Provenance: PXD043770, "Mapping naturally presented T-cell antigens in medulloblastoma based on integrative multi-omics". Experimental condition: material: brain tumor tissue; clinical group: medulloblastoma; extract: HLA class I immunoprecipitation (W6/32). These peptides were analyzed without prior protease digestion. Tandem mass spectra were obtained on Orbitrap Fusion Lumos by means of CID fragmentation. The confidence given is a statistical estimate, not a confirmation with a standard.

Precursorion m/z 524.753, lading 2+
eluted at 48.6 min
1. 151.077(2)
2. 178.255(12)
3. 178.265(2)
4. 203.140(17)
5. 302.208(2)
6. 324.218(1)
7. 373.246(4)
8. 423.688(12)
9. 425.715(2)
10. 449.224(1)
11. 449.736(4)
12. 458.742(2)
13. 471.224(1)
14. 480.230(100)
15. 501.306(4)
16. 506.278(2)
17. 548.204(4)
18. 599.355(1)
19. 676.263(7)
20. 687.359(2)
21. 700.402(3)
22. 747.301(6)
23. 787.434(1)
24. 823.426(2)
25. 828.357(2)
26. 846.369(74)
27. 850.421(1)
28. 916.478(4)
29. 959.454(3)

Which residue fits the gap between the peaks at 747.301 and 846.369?
A residue mass of 99.068, that of valine (V), matches the observed gap of 99.068.

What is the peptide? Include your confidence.
MESAEQAVLA (very strong, 99%)

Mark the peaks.
b8 846.369
y2 203.140
b6 676.263
b7 747.301
y4 373.246
b5 548.204
y5 501.306
b9 959.454
b8-H2O 828.357
y3 302.208

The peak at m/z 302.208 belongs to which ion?
The ion y3 accounts for m/z 302.208: the last 3 residues (VLA), charge 1+.

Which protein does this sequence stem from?
Drebrin (DBN1, Q16643), residues 424 to 433.